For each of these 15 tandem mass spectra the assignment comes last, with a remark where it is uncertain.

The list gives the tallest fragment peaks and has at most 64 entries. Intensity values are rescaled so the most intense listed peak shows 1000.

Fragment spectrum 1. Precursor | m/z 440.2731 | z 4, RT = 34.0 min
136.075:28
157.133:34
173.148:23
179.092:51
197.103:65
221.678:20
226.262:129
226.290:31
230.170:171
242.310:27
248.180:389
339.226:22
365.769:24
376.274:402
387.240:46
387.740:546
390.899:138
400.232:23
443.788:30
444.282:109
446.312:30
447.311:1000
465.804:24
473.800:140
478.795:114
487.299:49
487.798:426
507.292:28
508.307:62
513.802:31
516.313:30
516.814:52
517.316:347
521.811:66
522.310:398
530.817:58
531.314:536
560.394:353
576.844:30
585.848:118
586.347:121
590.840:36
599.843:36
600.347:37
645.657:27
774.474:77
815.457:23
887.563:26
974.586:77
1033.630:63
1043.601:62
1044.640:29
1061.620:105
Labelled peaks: none made
Rank 1: none found

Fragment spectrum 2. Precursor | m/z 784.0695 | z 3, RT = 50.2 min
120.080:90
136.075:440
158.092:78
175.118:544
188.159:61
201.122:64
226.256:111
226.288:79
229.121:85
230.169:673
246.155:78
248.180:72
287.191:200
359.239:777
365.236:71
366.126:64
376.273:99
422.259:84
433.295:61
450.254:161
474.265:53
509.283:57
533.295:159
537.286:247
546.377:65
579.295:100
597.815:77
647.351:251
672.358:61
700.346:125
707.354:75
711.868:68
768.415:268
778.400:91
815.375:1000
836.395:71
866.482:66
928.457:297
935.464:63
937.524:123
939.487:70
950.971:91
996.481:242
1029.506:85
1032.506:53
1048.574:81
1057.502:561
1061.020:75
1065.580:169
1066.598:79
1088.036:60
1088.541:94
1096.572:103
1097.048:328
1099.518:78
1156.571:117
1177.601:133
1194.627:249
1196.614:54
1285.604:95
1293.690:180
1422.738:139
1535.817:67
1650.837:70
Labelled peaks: none made
Rank 1: not identified

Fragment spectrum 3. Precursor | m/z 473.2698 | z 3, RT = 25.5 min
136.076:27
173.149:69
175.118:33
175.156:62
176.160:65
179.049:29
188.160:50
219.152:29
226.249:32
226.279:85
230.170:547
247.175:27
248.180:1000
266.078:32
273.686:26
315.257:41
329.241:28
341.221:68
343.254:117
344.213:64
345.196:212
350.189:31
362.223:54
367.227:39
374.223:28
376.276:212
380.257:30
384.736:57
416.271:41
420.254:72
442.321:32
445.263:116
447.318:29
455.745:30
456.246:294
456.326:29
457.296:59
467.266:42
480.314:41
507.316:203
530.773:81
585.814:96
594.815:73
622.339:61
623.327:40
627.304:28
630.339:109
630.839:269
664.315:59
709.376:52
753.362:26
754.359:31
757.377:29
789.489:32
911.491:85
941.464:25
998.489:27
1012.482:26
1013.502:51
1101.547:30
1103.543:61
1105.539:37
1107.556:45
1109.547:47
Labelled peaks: none made
Rank 1: not identified

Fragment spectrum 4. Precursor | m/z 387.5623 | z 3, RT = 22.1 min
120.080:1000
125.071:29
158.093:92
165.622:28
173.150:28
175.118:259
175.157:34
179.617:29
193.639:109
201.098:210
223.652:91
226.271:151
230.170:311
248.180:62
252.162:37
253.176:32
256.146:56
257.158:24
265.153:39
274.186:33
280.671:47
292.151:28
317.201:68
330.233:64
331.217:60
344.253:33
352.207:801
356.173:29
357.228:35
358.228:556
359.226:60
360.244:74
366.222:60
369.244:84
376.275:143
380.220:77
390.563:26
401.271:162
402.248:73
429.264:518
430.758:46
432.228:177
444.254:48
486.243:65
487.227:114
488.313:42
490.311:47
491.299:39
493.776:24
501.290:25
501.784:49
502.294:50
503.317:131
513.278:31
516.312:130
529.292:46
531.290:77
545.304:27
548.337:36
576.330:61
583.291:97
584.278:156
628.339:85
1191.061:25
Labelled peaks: [(120.08, "imm. F"), (230.17, "tag ion"), (175.12, "y1"), (516.31, "b2-NH3"), (193.64, "b1++"), (158.09, "y1-NH3"), (628.34, "y5"), (380.22, "b4++"), (531.29, "y4"), (402.25, "y3"), (444.25, "b5++"), (274.19, "y2"), (513.28, "y4-H2O"), (493.78, "b6++"), (257.16, "y2-NH3")]
Rank 1: (tmt)-RFPEQVR
How sure: 95%
Alternative assignments: nothing close
Modified residues: a TMT 6/10/11-plex tag on the N-terminus

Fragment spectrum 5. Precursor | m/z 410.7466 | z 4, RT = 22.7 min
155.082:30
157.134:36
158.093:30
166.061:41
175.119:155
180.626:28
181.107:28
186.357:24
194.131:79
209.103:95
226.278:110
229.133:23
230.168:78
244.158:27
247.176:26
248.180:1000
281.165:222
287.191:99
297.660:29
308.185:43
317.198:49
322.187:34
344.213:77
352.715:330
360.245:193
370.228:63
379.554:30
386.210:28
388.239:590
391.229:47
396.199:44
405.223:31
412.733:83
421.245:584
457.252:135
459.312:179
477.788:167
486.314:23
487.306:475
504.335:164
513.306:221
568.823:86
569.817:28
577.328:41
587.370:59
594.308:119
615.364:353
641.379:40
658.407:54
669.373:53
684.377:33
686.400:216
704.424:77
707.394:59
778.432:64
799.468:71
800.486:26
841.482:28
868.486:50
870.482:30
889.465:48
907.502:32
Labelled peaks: [(487.31, "b3"), (615.36, "b5"), (513.31, "y10++"), (686.40, "b6"), (459.31, "a3"), (477.79, "y9++"), (175.12, "y1"), (568.82, "y12-NH3++"), (230.17, "tag ion"), (587.37, "a5"), (658.41, "a6"), (317.20, "b1"), (158.09, "y1-NH3")]
Rank 1: (tmt)-SLGAGANVLTAPLAR
How sure: 30%
Alternative assignments: nothing close

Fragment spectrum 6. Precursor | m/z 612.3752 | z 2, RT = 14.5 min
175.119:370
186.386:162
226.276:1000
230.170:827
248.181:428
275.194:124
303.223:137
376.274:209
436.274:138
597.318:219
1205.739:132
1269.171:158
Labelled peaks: none made
Rank 1: no confident match

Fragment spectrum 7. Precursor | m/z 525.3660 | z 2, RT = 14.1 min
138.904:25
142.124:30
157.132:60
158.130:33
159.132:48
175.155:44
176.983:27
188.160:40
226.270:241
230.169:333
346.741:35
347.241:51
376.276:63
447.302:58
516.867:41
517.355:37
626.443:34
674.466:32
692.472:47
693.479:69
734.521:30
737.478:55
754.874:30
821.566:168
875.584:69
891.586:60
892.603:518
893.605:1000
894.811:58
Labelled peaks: none made
Rank 1: none found

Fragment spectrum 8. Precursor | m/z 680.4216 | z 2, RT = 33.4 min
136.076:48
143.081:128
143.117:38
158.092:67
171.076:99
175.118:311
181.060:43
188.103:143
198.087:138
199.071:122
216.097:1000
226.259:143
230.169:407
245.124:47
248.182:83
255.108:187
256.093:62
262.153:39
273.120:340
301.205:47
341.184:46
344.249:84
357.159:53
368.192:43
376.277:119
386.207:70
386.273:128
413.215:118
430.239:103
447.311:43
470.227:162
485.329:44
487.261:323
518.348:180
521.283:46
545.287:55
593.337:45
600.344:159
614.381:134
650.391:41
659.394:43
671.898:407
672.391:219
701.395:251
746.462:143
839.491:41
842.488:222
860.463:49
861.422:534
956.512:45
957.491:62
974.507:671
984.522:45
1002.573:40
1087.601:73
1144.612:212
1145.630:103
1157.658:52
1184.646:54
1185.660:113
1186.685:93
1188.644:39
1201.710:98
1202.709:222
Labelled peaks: [(671.90, "precursor-NH3++"), (230.17, "tag ion"), (842.49, "b5"), (518.35, "y3"), (746.46, "y5"), (614.38, "b3"), (386.27, "b1"), (376.28, "y1"), (447.31, "y2")]
Rank 1: (tmt)-RLDLDAAK(tmt)
How sure: 55%
Alternative assignments: nothing close

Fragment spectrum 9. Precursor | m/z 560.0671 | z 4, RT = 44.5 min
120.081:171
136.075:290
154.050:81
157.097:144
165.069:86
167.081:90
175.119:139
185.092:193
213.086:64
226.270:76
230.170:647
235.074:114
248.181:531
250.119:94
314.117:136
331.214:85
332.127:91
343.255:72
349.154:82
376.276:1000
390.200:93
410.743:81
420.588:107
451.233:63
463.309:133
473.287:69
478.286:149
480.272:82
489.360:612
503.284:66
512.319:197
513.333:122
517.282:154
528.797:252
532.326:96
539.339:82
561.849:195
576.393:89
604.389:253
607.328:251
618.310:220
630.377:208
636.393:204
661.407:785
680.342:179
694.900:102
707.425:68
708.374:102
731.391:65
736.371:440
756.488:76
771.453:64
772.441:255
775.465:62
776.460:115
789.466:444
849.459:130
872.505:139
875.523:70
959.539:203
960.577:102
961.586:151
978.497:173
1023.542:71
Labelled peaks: none made
Rank 1: unassigned

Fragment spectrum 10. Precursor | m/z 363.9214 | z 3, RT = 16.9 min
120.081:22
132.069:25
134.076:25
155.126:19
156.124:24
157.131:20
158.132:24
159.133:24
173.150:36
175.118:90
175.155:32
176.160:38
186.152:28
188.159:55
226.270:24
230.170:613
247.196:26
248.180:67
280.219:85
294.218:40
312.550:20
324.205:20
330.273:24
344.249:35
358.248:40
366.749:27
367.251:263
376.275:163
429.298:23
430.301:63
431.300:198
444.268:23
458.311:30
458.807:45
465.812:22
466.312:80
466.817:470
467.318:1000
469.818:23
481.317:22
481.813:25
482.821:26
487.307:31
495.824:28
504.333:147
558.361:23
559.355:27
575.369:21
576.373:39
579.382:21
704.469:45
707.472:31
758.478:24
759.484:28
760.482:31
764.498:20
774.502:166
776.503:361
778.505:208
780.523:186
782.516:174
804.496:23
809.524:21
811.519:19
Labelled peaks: none made
Rank 1: unassigned

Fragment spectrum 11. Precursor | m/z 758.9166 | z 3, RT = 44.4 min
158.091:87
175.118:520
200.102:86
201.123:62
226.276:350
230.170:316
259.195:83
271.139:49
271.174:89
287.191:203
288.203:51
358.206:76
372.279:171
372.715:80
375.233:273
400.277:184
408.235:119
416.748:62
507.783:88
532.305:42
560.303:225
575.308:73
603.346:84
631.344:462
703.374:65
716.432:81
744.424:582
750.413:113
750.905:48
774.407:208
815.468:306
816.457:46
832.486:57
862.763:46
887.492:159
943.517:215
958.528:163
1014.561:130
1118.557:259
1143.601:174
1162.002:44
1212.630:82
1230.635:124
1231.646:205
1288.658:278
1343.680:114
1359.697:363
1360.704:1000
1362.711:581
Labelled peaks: none made
Rank 1: none found

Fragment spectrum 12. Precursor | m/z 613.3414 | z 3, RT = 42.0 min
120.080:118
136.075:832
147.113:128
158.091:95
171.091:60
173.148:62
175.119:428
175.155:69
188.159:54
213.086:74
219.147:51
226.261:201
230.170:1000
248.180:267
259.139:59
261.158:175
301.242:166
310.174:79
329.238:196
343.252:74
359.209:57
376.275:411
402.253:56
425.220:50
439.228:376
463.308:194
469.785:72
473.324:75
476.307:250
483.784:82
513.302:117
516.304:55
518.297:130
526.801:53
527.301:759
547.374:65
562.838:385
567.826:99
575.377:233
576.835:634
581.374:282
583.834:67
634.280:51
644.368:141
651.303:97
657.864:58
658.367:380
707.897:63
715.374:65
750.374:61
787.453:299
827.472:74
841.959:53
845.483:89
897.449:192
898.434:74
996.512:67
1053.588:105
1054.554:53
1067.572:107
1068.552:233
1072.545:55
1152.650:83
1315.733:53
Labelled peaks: none made
Rank 1: no confident match

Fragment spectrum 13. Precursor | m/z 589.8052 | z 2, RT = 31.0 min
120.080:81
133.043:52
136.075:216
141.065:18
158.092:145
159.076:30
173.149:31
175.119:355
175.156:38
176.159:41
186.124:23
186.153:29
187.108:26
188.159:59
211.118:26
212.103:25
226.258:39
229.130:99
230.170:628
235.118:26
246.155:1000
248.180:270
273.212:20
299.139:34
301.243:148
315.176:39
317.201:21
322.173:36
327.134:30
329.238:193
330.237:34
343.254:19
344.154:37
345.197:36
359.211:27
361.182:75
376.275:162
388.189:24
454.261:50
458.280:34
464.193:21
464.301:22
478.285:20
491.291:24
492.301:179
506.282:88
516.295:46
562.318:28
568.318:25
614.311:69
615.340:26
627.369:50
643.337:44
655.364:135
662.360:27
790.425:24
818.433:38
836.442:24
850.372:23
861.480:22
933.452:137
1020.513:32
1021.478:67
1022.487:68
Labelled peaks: none made
Rank 1: unidentified

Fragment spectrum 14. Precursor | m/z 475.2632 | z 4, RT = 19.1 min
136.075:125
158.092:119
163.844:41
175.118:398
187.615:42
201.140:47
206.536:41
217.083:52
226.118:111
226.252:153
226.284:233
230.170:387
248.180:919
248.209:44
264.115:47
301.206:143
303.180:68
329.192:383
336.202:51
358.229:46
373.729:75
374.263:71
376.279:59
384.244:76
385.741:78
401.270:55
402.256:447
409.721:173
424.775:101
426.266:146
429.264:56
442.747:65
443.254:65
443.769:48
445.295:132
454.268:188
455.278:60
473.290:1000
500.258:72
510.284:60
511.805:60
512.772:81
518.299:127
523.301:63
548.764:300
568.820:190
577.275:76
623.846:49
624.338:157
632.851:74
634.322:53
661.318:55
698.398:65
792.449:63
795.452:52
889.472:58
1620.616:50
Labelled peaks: none made
Rank 1: unidentified

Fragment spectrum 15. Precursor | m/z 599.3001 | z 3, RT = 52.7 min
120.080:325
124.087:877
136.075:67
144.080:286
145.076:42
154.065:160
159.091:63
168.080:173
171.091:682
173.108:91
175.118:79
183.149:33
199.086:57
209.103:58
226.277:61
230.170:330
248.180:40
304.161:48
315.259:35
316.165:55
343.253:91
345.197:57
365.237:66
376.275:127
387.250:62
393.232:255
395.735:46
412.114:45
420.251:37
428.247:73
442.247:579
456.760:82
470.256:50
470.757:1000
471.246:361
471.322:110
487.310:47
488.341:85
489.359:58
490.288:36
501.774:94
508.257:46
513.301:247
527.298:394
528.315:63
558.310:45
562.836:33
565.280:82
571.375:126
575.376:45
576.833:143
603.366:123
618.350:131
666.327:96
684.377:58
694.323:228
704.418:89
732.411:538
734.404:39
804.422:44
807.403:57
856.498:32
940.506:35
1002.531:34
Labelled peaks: none made
Rank 1: not identified

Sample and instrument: The material is from Homo sapiens. Sample details: strain: SaOS-2; material: osteosarcoma cells; tmt mix: MST4 overexpression and empty vector control, three replicates each. Proteins were subjected to digestion with trypsin. Acquired on Orbitrap Fusion with HCD.